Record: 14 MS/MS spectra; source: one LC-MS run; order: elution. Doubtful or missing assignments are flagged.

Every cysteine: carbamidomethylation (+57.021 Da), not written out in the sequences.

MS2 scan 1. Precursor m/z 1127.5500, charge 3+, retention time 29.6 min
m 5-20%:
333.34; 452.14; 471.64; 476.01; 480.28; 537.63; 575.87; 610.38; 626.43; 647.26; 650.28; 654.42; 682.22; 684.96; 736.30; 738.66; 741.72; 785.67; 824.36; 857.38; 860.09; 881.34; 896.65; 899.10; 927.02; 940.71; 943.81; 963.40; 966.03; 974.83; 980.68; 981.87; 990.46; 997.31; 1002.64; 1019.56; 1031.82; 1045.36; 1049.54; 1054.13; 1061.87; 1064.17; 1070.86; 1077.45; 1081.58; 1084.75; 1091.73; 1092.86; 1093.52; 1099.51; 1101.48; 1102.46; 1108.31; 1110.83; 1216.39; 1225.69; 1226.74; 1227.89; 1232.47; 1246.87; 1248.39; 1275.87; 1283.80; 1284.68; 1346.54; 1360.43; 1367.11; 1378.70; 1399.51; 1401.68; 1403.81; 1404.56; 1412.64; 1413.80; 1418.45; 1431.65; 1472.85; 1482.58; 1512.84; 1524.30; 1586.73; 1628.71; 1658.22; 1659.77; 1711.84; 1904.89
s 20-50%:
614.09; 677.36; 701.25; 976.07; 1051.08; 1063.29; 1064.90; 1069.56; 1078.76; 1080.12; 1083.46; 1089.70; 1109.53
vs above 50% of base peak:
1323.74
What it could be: not identified

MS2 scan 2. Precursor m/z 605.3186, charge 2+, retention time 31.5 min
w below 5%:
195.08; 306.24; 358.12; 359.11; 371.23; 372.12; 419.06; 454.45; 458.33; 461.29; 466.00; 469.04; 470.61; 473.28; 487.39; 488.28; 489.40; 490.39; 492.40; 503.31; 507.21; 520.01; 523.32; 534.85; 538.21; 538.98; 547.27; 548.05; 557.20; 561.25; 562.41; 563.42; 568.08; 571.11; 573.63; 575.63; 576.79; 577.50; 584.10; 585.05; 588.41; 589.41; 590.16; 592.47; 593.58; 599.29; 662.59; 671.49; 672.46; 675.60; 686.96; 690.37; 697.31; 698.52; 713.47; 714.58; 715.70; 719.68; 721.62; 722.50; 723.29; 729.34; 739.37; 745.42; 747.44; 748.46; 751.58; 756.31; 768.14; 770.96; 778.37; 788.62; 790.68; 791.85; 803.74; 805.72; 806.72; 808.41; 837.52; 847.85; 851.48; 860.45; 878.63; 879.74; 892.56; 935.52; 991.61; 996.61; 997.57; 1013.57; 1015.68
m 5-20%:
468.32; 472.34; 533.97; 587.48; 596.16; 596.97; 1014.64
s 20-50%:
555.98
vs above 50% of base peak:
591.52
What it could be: no confident match

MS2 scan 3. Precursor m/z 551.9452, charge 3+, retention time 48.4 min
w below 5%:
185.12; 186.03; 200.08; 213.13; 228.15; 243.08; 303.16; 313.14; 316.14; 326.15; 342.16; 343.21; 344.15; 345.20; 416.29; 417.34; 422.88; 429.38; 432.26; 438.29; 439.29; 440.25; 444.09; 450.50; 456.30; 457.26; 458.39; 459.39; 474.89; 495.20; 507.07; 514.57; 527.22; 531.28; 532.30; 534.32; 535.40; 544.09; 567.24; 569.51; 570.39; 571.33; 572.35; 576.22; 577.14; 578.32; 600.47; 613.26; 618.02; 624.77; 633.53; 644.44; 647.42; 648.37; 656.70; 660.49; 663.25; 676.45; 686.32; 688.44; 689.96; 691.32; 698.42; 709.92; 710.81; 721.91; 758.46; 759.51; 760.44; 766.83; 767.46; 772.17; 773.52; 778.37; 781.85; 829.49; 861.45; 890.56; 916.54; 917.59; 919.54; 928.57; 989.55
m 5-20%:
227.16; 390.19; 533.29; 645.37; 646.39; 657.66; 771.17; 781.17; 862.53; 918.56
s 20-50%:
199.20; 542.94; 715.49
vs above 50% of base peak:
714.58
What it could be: not identified

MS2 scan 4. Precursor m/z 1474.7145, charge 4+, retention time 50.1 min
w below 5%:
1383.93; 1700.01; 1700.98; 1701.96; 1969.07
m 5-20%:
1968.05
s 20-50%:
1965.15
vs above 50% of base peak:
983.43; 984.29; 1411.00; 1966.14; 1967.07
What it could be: none found

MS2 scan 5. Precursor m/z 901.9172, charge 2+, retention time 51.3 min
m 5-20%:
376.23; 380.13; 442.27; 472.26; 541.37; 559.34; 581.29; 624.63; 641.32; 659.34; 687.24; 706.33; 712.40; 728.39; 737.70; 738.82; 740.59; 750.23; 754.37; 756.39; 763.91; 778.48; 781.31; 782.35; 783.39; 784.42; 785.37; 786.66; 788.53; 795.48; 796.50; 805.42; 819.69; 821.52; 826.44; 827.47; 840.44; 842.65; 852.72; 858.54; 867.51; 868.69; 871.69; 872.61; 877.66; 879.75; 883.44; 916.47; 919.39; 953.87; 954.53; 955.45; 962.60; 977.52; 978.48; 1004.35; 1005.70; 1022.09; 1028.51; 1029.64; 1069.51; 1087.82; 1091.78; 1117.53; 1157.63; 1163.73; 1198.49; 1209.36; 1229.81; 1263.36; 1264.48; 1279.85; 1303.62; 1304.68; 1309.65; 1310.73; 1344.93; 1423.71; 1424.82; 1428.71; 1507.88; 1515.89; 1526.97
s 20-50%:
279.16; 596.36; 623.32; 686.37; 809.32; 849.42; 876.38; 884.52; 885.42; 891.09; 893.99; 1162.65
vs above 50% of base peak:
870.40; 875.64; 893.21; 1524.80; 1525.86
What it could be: unassigned

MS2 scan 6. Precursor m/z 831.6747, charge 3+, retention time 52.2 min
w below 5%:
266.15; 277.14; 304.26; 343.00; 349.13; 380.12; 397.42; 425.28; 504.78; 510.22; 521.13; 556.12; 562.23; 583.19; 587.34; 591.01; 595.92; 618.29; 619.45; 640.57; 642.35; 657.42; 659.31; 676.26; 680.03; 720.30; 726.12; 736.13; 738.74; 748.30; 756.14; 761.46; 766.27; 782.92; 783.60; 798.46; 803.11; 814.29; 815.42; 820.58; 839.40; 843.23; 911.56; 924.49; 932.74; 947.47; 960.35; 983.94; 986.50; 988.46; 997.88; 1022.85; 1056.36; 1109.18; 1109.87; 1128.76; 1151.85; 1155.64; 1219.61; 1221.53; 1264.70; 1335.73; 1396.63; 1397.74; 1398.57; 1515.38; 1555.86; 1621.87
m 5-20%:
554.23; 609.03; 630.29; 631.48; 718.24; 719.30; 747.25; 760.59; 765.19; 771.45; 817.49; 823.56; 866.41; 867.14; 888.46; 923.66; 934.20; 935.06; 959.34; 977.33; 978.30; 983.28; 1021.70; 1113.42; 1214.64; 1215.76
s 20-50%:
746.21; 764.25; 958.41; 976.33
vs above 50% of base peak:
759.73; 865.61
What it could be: unassigned

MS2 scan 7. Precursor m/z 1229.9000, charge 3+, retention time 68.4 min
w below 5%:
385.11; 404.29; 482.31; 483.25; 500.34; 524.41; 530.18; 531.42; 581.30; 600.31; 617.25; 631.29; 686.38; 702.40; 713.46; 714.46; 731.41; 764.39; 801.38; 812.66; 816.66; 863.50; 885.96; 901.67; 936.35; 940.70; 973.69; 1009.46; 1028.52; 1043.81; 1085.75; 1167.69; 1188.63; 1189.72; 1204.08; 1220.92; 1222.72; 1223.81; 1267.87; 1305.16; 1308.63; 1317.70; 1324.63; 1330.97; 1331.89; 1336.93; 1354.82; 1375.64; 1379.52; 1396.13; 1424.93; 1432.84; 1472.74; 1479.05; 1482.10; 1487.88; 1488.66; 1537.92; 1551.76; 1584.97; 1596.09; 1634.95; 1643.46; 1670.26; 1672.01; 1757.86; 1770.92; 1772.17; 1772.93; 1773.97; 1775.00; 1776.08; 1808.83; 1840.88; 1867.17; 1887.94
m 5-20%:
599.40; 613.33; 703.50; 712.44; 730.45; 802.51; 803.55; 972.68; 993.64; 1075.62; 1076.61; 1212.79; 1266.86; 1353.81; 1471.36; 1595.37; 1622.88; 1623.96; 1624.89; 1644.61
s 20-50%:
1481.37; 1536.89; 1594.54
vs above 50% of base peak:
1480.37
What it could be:
1. GMTLVDLPAEEQCCGFGGTFSIKNPDVSAAMAADK | 90%
Elemental formula: C156H247N41O54S4; Monoisotopic mass: 3686.6725 Da; Intensity explained: 10%; Cleavages seen: 8 of 34
Matched peaks:
b7+ 730.45
b7-H2O+ 712.44
y11+ 1075.62
y11+ M+1 1076.61
b7-H2O+ M+1 713.46
b7+ M+1 731.41
b10-H2O+ 1009.46
b16+ 1808.83
y13+ 1317.70
y8+ 764.39
y9+ 863.50
b6+ 617.25
y19++ 940.70
y4+ 404.29

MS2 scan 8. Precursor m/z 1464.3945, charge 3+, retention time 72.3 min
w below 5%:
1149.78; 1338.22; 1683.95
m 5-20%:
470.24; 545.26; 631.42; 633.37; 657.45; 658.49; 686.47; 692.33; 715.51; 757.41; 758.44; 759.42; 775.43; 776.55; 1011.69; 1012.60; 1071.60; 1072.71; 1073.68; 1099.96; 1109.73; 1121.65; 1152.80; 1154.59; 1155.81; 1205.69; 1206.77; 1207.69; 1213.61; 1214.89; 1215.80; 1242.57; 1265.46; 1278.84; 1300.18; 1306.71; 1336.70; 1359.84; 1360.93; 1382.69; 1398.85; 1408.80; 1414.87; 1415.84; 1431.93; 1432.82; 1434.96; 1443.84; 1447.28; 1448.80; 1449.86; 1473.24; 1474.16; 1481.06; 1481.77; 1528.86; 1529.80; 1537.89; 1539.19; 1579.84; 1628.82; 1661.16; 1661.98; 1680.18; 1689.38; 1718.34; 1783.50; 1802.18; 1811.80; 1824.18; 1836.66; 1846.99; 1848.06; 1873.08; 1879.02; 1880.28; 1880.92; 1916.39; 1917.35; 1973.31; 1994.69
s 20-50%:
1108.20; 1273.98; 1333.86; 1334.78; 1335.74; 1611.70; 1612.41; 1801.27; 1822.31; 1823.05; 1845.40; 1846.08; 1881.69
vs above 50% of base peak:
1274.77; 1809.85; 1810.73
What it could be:
1. AQTFNAAAPSLVFLPTTDPTNNDKWIEDGAGHYGVWVYPK | 90%
Elemental formula: C203H292N50O60; Monoisotopic mass: 4390.1335 Da; Intensity explained: 28%; Cleavages seen: 11 of 39
Matched peaks:
y12+ M+1 1334.78
y12+ 1333.86
y22++ 1273.98
b34++ 1801.27
b18+ 1846.08
b11+ 1072.71
b8-NH3+ 758.44
b18+ M+1 1846.99
b11+ M+1 1073.68
b8+ 775.43
y13+ 1448.80
b8-NH3+ M+1 759.42
y10+ 1205.69
b5-NH3+ 545.26
y34++ 1880.28
b26-H2O++ 1398.85
b14-NH3+ 1414.87
b14+ 1431.93
b28++ 1529.80
b8-H2O+ 757.41
y13+ M+1 1449.86
b6+ 633.37
y26++ 1481.06
b8+ M+1 776.55
b14-NH3+ M+1 1415.84
y5+ 692.33
b7-H2O+ 686.47
y8+ 1011.69

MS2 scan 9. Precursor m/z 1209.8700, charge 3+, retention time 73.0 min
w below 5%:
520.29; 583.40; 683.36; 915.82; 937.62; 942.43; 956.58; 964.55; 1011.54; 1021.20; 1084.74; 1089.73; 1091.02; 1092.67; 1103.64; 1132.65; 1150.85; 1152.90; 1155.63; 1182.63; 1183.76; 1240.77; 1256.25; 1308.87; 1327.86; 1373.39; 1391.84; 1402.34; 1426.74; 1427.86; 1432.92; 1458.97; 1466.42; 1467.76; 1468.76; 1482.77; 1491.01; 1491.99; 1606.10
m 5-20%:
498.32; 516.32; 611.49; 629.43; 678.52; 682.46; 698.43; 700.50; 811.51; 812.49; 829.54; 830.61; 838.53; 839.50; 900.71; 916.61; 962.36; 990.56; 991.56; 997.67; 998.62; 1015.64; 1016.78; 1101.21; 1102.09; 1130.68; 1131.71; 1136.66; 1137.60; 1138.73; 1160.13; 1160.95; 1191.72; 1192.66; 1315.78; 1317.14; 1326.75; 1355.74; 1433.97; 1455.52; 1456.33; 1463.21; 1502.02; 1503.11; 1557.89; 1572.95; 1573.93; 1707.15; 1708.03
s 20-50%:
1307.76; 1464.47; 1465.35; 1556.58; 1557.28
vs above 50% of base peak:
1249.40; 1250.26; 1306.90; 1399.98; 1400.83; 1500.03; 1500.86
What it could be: unidentified

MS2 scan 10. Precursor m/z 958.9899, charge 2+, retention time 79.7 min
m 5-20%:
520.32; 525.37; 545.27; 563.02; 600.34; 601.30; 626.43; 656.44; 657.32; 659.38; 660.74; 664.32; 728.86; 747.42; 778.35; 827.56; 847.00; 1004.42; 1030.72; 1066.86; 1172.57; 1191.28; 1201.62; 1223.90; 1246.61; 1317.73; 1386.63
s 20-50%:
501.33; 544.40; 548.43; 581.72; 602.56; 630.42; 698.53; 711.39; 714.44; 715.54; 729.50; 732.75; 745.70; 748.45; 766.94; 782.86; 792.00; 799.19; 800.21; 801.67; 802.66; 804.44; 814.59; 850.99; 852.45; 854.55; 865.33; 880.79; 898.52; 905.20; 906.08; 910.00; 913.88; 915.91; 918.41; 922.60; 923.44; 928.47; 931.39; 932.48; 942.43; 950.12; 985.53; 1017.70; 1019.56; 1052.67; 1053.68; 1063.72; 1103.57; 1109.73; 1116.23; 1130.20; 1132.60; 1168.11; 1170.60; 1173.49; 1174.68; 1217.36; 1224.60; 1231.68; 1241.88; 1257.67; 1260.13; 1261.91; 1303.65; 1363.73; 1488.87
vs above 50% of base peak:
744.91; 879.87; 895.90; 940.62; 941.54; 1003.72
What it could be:
1. RGRDDAGQFLAEGAQAVR | 65%
Matched peaks:
parent-H2O++ 950.12
b9-H2O+ 985.53
b11-NH3+ 1170.60
b7-NH3+ 711.39
y5+ 544.40
b5+ 600.34
y13+ 1317.73
y12+ 1246.61

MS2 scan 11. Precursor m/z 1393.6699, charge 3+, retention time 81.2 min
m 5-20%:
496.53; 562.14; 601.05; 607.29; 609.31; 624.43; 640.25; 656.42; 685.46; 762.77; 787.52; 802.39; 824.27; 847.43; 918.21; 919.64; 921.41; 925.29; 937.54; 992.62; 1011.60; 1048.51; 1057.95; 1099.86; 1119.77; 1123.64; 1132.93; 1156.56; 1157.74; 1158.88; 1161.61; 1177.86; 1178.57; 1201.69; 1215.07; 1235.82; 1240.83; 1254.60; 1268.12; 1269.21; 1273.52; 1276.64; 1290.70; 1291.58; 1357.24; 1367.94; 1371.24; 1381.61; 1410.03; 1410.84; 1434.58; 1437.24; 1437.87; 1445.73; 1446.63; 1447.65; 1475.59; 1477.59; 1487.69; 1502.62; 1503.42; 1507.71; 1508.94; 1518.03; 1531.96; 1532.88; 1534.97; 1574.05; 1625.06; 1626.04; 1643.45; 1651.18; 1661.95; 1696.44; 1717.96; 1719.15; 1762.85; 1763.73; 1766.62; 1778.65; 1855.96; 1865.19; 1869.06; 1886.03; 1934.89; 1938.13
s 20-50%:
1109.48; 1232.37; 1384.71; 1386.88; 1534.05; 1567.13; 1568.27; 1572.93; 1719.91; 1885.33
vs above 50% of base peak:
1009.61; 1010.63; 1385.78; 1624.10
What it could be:
1. APGSTEDNYLEIANILSEMLYHGEFPMFPSSNPALAPR | 90%
Elemental formula: C187H280N46O59S2; Monoisotopic mass: 4177.9765 Da; Intensity explained: 23%; Cleavages seen: 9 of 37
Matched peaks:
y10+ 1009.61
y10+ M+1 1010.63
y13+ 1384.71
y14+ M+1 1532.88
y14+ 1531.96
y6+ 624.43
y11+ 1156.56
b12+ 1290.70
y16+ 1717.96
y25++ 1410.03
y11+ M+1 1157.74
y16+ M+1 1719.15
b32++ 1778.65
b7-H2O+ 640.25
b26-H2O++ 1437.87
b10+ 1048.51

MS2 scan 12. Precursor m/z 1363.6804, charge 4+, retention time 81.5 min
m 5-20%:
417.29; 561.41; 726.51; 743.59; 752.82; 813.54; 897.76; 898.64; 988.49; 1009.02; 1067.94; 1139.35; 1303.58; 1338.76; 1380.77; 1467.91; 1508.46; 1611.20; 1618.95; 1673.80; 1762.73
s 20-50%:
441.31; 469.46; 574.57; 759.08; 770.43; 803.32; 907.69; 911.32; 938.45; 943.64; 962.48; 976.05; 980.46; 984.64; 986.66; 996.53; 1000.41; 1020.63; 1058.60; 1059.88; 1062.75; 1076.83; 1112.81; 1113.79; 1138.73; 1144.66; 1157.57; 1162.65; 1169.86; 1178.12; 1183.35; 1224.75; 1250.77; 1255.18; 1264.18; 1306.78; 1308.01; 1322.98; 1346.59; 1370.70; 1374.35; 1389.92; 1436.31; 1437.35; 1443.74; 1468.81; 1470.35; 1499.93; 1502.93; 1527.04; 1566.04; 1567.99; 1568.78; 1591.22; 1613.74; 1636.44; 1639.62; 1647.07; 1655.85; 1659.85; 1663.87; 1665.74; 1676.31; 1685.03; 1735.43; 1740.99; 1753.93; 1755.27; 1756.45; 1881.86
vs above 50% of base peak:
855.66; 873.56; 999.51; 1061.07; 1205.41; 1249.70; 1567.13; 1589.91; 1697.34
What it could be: unidentified

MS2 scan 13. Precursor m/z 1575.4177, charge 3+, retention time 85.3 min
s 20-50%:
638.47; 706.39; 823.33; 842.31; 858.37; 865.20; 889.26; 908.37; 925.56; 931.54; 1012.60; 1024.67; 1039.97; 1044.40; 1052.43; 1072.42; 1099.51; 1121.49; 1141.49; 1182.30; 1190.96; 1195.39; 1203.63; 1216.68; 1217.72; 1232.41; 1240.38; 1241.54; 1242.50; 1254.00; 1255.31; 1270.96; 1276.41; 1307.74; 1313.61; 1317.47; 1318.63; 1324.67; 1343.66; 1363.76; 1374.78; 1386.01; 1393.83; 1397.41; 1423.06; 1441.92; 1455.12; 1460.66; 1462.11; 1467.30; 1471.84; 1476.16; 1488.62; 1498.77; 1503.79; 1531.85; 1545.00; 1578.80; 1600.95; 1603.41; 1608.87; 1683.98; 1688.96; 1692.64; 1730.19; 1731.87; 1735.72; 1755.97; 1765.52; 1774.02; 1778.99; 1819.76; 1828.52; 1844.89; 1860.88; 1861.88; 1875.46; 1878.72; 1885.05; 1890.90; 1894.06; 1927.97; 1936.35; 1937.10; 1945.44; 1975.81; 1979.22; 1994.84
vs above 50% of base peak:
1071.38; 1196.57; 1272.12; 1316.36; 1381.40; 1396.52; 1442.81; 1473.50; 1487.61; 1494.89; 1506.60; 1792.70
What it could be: not identified

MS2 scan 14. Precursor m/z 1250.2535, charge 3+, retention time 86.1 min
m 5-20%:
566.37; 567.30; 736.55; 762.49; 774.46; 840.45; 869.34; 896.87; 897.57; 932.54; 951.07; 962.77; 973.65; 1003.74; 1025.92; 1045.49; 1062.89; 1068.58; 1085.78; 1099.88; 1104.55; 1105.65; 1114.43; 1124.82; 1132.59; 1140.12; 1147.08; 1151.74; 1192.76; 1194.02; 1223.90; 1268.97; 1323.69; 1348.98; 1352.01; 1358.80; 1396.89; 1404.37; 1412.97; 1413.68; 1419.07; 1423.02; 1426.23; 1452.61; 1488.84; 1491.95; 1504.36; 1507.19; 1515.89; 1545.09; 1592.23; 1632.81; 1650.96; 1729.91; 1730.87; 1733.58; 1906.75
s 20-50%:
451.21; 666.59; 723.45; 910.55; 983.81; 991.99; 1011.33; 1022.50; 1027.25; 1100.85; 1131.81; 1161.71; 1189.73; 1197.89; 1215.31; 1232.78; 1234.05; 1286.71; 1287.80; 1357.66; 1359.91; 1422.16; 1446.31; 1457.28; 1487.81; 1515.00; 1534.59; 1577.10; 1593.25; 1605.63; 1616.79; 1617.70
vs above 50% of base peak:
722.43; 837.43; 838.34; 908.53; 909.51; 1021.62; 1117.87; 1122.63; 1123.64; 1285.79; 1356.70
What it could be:
1. WNSISISGYHMQEAGATADIEMAYTLADGVDYIR | 90%
Elemental formula: C164H246N42O55S2; Monoisotopic mass: 3747.7185 Da; Intensity explained: 39%; Cleavages seen: 13 of 33
Matched peaks:
y8+ 908.53
y10+ 1122.63
y9+ 1021.62
y7+ 837.43
y11+ 1285.79
y12+ 1356.70
y10+ M+1 1123.64
y8+ M+1 909.51
y6+ 722.43
b23++ 1232.78
y11+ M+1 1286.71
y12+ M+1 1357.66
y13+ 1487.81
y3+ 451.21
y14+ 1616.79
b21++ 1131.81
y9+ M+1 1022.50
y6+ M+1 723.45
y14+ M+1 1617.70
b30++ 1592.23
y13+ M+1 1488.84
y4+ 566.37
y26++ 1452.61
y15+ 1729.91

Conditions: Biological source: Cutibacterium granulosum DSM 20700. The digest was prepared with trypsin. The instrument in this experiment was Orbitrap Fusion Lumos; ions were fragmented by CID. Expect fragment mass errors of up to 0.5 m/z.